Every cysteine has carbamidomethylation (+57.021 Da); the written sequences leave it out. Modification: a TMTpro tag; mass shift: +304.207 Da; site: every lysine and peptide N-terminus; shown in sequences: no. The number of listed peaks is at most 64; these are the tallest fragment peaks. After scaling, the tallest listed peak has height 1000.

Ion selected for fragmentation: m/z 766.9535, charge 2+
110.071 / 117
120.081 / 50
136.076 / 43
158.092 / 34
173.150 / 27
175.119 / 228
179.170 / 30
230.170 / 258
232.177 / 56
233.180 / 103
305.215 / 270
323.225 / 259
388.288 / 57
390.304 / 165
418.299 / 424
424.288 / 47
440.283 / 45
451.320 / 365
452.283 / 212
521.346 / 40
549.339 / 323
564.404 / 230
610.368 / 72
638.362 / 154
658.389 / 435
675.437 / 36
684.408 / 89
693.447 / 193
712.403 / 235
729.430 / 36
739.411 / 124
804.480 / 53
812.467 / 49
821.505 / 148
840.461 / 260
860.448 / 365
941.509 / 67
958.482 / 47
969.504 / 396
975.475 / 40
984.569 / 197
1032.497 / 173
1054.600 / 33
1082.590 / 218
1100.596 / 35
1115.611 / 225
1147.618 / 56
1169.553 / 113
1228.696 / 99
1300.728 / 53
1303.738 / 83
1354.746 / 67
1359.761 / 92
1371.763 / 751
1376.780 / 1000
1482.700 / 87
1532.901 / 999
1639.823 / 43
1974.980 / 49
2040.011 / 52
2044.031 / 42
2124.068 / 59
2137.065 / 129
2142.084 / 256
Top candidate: LMYQELK
Confidence in the match: confident, 99%
Modifications: only the fixed ones
Molecular formula: C58[13C]14H119N11[15N]4O18S
Mass error: -0.3 ppm
Share of listed intensity explained: 46%
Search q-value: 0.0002
Observed mass: 1531.892 Da
Residues the ladder does not order: none
Annotation:
1532.901,precursor
418.299,b1
969.504,b5
451.320,y1
549.339,b2
305.215,cleaved tag
840.461,b4
712.403,b3
564.404,y2
1115.611,y6
1082.590,b6
984.569,y5
693.447,y3
390.304,a1
821.505,y4
684.408,a3
941.509,a5
804.480,y4-17
812.467,a4
136.076,immonium Y
521.346,a2
675.437,y3-18
1054.600,a6

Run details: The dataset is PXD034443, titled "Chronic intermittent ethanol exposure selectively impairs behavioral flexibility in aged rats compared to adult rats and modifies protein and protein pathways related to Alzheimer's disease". The sample material stems from Rattus norvegicus. Recorded for this sample: material: hippocampus; time: young adult (8 weeks old at start); tmt mix: ethanol gavage and water gavage rats; fraction: 12. Protease: trypsin. MS instrument: Q Exactive HF.